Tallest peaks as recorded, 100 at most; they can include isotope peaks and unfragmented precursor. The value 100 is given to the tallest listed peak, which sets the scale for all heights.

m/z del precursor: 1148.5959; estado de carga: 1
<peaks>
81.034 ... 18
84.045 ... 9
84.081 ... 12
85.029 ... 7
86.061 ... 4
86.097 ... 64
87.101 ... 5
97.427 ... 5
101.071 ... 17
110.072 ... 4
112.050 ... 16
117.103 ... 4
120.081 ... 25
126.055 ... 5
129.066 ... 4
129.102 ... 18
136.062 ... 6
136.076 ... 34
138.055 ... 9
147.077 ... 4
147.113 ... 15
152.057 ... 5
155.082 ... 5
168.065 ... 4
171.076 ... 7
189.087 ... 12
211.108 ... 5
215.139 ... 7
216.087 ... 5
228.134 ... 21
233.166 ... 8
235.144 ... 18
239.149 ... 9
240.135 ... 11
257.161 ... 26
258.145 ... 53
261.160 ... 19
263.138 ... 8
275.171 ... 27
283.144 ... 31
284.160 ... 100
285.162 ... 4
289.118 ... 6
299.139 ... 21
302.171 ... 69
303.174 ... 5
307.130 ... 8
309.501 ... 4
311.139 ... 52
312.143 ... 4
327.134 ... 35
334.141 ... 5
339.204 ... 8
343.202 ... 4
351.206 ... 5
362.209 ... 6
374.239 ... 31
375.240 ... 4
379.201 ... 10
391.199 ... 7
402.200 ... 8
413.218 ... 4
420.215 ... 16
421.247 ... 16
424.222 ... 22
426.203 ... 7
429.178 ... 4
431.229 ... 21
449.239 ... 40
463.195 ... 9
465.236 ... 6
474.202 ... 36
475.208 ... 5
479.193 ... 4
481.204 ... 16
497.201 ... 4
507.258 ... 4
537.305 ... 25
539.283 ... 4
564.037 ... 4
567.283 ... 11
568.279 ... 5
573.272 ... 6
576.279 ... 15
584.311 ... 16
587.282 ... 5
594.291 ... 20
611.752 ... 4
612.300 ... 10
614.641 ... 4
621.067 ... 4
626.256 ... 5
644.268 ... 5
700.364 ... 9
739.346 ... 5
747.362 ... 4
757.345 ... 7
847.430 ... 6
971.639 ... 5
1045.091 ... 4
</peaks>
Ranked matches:
- STIFYYVQK - 99%
Formula: C56H81N11O15 | Monoisotopic mass: 1147.5914 Da | Precursor mass error: -2.4 ppm | Matched intensity: 46% | Cleavages seen: 7 of 8 | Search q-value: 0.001 | Protein match: E3 ubiquitin-protein ligase HECTD1 (HECTD1, Q9ULT8) | Location: 1841-1849 | Precursor neutral mass: 1147.589 Da | Order taken from the database: S1-T2
Interpreted peaks: [(147.11, "y1"), (275.17, "y2"), (374.24, "y3"), (537.31, "y4"), (700.36, "y5"), (847.43, "y6"), (189.09, "b2"), (302.17, "b3"), (449.24, "b4"), (612.30, "b5"), (129.10, "y1-H2O"), (257.16, "y2-H2O"), (431.23, "b4-H2O"), (594.29, "b5-H2O"), (757.35, "b6-H2O"), (421.25, "a4"), (362.21, "int(TIF)"), (391.20, "int(YVQ)"), (424.22, "int(IFY)"), (426.20, "int(YYV)"), (474.20, "int(FYY)"), (573.27, "int(FYYV)"), (587.28, "int(IFYY)"), (84.05, "imm(Q-NH3)"), (84.08, "imm(K-NH3)"), (86.10, "imm(L/I)"), (101.07, "imm(Q)"), (120.08, "imm(F)"), (136.08, "imm(Y)"), (87.10, "imm(L/I) 13C"), (303.17, "b3 13C"), (375.24, "y3 13C"), (475.21, "int(FYY) 13C")]

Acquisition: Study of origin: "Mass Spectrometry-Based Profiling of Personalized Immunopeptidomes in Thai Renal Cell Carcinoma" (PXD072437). The sample is from Homo sapiens. Protease treatment was omitted before the peptides were measured. Note that the instrument was Q Exactive HF.